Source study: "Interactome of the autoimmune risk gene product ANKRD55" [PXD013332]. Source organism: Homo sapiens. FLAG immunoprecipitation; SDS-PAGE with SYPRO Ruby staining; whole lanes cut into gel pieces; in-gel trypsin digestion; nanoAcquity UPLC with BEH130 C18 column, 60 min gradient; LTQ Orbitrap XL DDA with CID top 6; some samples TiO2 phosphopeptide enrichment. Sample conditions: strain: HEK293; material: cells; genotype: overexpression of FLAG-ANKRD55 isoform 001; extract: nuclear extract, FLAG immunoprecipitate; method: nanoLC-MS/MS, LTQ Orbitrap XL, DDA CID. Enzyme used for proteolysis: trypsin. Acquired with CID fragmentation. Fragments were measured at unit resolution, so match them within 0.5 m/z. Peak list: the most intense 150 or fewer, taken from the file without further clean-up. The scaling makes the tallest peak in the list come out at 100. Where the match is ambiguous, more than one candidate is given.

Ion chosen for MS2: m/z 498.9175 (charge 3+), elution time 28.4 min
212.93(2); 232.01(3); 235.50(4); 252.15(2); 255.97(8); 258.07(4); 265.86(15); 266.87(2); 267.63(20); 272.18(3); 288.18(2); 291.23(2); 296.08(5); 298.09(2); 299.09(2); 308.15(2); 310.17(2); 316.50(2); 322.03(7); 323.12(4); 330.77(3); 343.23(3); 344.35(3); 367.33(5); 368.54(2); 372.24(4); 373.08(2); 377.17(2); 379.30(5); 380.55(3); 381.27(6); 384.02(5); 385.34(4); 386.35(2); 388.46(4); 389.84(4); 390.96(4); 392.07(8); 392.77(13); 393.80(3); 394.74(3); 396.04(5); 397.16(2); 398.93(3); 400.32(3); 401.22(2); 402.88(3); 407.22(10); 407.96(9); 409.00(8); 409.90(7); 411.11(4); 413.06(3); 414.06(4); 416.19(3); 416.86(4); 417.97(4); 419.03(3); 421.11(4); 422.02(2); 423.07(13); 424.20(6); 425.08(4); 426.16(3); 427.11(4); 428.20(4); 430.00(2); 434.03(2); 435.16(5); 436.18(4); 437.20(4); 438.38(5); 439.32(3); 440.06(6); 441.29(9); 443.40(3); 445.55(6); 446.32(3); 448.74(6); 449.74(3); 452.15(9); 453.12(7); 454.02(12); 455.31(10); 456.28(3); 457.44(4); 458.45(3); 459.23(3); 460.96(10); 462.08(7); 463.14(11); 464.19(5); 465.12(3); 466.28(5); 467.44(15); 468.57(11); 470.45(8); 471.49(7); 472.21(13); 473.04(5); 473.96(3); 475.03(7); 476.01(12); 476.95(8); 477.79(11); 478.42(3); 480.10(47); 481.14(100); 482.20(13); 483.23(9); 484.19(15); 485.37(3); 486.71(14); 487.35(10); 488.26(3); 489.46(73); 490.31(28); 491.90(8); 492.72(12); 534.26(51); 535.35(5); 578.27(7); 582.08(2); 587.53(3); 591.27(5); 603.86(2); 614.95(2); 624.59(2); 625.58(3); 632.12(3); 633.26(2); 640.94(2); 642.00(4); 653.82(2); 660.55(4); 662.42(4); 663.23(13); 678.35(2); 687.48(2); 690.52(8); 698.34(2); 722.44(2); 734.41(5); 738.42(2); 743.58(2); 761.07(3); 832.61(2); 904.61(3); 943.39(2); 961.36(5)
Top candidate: [Carbamidomethyl]-LPLHAATAEPDM[Oxidation]R (0.70) or anything else (0.30)
Precursor neutral mass: 1493.731 Da
Fragment matches: 267.63: y4++; 407.96: b8-H2O++; 437.20: y3; 454.02: y8++; 472.21: b9-H2O++; 481.14: b9++; 489.46: y9++; 534.26: y4; 535.35: y4 iso1; 663.23: y5; 734.41: y6